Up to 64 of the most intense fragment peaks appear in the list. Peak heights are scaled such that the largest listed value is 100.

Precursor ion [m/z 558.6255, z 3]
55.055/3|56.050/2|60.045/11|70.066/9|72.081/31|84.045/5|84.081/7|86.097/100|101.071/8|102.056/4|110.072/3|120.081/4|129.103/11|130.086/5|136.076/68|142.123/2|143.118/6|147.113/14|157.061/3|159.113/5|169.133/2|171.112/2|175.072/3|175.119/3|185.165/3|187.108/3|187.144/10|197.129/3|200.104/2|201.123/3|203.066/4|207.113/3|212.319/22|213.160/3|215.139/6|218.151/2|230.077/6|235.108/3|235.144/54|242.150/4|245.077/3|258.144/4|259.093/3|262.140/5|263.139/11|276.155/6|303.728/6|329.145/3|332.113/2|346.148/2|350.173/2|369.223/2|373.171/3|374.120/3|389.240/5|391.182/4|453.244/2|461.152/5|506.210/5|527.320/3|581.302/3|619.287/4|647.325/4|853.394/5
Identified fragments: 147.113 y1 | 276.155 y2 | 389.240 y3 | 647.325 y5 | 215.139 b2 | 527.320 b5 | 129.103 y1-H2O | 130.086 y1-NH3 | 258.144 y2-H2O | 197.129 b2-H2O | 187.144 a2 | 200.104 AAG internal | 373.171 GLSD internal | 374.120 DEE internal | 461.152 SDEE internal | 60.045 Imm-S | 84.045 Imm-E-H2O | 84.081 Imm-K-NH3 | 86.097 Imm-L/I | 101.071 Imm-Q | 102.056 Imm-E
Peptide: ITIQAAGGLSDEEIEK [90%]
PTMs: none | Elemental formula: C71H120N18O28 | Calculated mass: 1672.8519 Da | Backbone bonds with an ion: 6 of 15

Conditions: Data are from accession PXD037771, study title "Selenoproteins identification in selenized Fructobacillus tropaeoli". Taxonomy: Fructobacillus tropaeoli. The study examines how the lactic acid bacterium Fructobacillus tropaeoli CRL 2034 makes selenoproteins. Cells were grown with 0 or 5 ppm selenium, and their cell-free extracts were separated by size-exclusion chromatography with selenium detection by ICP-MS. The main selenium peak was then digested and analysed by shotgun proteomics. Recorded for this sample: strain: CRL 2034; material: cell-free extract; medium: MRSf; time: 24 h growth; extract: size-exclusion chromatography selenium peak fraction, trypsin digest. Digest: trypsin. Acquisition: HCD on Q Exactive HF.